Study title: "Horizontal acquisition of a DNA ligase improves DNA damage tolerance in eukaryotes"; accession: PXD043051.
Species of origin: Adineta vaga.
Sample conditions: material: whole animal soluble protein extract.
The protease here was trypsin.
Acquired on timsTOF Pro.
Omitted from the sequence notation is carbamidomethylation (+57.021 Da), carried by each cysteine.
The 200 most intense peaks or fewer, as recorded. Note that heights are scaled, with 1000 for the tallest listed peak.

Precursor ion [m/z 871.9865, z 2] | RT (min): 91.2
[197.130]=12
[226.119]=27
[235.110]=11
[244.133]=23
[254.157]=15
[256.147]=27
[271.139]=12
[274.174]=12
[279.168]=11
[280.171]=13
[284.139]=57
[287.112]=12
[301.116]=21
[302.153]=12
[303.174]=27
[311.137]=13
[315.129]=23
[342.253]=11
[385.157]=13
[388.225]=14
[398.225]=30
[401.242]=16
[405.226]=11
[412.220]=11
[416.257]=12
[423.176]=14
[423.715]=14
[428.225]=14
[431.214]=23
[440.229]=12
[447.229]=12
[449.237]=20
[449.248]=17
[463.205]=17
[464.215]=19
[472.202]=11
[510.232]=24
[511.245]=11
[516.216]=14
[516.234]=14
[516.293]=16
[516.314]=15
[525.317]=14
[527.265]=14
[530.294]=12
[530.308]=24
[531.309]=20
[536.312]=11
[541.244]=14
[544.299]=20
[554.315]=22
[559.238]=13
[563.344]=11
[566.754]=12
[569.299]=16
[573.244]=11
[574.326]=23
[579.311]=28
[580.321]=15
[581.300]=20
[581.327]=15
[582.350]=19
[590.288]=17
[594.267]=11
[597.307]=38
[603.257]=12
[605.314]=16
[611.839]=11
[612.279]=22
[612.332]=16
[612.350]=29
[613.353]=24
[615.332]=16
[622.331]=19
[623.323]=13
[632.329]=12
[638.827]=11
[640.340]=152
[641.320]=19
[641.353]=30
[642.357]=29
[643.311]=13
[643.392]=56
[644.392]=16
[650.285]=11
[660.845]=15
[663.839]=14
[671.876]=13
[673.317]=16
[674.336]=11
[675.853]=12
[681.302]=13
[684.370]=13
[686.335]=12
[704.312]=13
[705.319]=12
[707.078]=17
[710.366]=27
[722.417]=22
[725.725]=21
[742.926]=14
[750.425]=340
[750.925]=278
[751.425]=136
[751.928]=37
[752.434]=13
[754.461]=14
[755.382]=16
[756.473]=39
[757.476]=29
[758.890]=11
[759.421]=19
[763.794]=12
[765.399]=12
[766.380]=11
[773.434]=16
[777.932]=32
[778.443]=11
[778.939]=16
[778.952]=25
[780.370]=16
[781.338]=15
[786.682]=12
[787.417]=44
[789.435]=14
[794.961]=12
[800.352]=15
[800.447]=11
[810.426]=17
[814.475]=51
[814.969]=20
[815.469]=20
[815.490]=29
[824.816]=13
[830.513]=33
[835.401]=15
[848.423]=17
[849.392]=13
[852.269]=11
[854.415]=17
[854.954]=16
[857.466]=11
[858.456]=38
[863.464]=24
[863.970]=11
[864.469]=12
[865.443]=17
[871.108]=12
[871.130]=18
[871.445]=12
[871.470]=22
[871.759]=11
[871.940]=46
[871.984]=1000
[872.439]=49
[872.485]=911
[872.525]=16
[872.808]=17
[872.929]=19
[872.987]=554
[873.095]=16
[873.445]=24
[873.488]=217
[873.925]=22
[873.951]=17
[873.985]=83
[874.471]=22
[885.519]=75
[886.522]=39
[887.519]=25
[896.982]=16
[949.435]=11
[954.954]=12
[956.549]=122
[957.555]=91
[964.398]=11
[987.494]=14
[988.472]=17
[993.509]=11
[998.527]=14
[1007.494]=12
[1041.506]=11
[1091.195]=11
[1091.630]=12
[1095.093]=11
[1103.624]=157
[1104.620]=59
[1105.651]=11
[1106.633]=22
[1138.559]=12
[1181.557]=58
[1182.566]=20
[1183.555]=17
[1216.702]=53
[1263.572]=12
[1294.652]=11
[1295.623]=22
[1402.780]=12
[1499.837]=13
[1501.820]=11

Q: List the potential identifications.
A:
1. DKPWIFAELLNIQR [almost certain, 99%]

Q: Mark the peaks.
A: 226.119 = b2-H2O, 244.133 = b2, 256.147 = internal PW-CO, 284.139 = internal PW, 303.174 = y2, 416.257 = y3, 510.232 = b4-NH3, 525.317 = internal KPWI, 527.265 = b4, 530.308 = y4, 612.350 = a5, 613.353 = a5 isotope, 615.332 = internal PWIFA, 622.331 = b5-H2O, 623.323 = b5-NH3, 640.340 = b5, 643.392 = y5, 644.392 = y5 isotope, 750.425 = y12 2+, 750.925 = y12 2+ isotope, 751.425 = y12 2+ 2nd isotope, 751.928 = y12 2+ 3rd isotope, 756.473 = y6, 757.476 = y6 isotope, 759.421 = a6, 787.417 = b6, 814.475 = y13 2+, 814.969 = y13 2+ isotope, 815.469 = y13 2+ 2nd isotope, 858.456 = b7, 863.464 = p-NH3 2+, 863.970 = p-NH3 2+ isotope, 864.469 = p-NH3 2+ 2nd isotope, 871.984 = p 2+, 872.485 = p 2+ isotope, 885.519 = y7, 886.522 = y7 isotope, 887.519 = y7 2nd isotope, 956.549 = y8, 957.555 = y8 isotope, 987.494 = b8, 1103.624 = y9, 1104.620 = y9 isotope, 1216.702 = y10, 1402.780 = y11, 1499.837 = y12

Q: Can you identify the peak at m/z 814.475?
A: m/z 814.475 = y13 2+; the last 13 residues (KPWIFAELLNIQR), charge 2+.

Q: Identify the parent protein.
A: Synapsin (XAT740_LOCUS1926, A0A813REZ8, Adineta ricciae), residues 231 to 244; the same sequence is also encoded elsewhere (other genes: 7).

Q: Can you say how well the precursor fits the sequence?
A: The deviation from the calculated m/z of 871.9830 is +4.0 ppm.

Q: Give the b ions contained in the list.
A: b2, b4, b5, b6, b7 and b8.